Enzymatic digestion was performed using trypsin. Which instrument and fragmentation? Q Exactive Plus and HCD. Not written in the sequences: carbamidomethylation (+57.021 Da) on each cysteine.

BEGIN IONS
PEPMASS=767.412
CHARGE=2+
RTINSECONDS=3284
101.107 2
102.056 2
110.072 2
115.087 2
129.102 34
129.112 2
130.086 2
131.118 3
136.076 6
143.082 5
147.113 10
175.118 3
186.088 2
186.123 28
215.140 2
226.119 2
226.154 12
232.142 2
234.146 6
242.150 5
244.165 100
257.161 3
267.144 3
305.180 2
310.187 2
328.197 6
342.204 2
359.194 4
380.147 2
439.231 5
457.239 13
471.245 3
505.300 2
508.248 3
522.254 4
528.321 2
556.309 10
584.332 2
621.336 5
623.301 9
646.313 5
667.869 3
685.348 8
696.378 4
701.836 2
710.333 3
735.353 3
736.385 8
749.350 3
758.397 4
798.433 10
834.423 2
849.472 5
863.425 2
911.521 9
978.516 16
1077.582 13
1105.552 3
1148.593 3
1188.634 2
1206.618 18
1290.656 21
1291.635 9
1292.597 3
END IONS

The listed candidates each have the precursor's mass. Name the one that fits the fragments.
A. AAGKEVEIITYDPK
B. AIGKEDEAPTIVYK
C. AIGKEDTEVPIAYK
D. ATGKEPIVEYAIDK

Best fit: A

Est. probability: 99%
Peaks accounted for:
147.11,y1
244.17,y2
359.19,y3
522.25,y4
623.30,y5
736.39,y6
849.47,y7
978.52,y8
1077.58,y9
1206.62,y10
667.87,y11^2
696.38,y12^2
143.08,b2
328.20,b4
457.24,b5
556.31,b6
685.35,b7
798.43,b8
911.52,b9
1290.66,b12
129.10,y1-H2O
130.09,y1-NH3
226.15,y2-H2O
310.19,b4-H2O
439.23,b5-H2O
115.09,a2
758.40,precursor-H2O^2
186.12,internal-GK
215.14,internal-IT
257.16,internal-AGK
342.20,internal-VEI
380.15,internal-TYD
471.25,internal-EVEI
101.11,immonium K
102.06,immonium E
136.08,immonium Y